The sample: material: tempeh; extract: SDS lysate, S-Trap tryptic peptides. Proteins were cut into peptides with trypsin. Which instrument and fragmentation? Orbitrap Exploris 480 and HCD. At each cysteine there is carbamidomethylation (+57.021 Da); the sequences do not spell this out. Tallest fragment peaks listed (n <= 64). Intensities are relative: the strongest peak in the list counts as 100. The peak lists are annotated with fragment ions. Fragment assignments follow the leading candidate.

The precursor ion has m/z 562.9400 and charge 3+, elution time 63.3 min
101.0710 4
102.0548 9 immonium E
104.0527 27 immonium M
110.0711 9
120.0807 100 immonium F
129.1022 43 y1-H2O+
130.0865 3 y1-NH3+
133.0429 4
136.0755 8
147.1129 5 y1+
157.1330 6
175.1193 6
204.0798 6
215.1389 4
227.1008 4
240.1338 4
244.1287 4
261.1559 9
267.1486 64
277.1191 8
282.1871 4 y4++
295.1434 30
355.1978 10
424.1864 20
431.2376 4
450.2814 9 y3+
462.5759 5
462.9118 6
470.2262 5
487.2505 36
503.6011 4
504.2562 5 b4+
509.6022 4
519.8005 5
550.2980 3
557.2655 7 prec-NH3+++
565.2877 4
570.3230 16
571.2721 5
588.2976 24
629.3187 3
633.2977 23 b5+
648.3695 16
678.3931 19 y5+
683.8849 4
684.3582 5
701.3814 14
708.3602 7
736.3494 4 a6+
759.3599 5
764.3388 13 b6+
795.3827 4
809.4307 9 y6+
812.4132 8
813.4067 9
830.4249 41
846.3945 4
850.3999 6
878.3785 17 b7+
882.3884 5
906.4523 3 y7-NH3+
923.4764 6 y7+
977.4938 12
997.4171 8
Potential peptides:
#1 ARFEEMNMDLFRK | near certain, 99%
Mass error: -2.1 ppm | Intensity explained: 39% | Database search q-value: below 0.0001 | Neutral mass: 1685.798 Da | Residues whose order the peaks leave open: A1-E4, F11-R12